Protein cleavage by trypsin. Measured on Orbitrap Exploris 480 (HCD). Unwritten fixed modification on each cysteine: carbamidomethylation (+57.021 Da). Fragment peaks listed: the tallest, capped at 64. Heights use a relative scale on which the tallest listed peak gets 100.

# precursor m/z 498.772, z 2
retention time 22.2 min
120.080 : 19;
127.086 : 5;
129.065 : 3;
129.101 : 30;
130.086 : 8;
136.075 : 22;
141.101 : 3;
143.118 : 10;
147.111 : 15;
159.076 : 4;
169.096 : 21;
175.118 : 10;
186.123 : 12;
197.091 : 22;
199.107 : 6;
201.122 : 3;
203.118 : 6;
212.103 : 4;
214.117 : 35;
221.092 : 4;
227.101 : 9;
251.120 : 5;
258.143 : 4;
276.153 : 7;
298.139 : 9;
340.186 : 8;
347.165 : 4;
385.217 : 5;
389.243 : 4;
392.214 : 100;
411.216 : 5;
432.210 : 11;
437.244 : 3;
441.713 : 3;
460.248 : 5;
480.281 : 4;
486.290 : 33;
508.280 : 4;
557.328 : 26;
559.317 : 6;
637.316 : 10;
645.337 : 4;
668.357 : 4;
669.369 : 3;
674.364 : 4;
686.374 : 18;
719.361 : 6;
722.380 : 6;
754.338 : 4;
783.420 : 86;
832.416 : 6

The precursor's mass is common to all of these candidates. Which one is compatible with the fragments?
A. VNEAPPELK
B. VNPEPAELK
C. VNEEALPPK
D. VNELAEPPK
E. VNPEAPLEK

The answer is VNPEAPLEK, option E. Totals of matched b and y ions: 6 for A, 7 for B, 4 for C, 4 for D and 9 for E.

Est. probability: 99%
Peak labels: 392.214 y7++ | 783.420 y7+ | 214.117 b2+ | 486.290 y4+ | 129.101 y1-H2O+ | 557.328 y5+ | 197.091 b2-NH3+ | 169.096 int(AP) | 686.374 y6+ | 147.111 y1+ | 186.123 a2+ | 637.316 int(PEAPLE) | 227.101 int(PE) | 298.139 int(PEA) | 340.186 int(PLE) | 130.086 y1-NH3+ | 276.153 y2+ | 199.107 int(PE-CO) | 832.416 b8-H2O+ | 258.143 y2-H2O+ | 212.103 int(NP) | 389.243 y3+ | 668.357 y6-H2O+ | 141.101 int(AP-CO)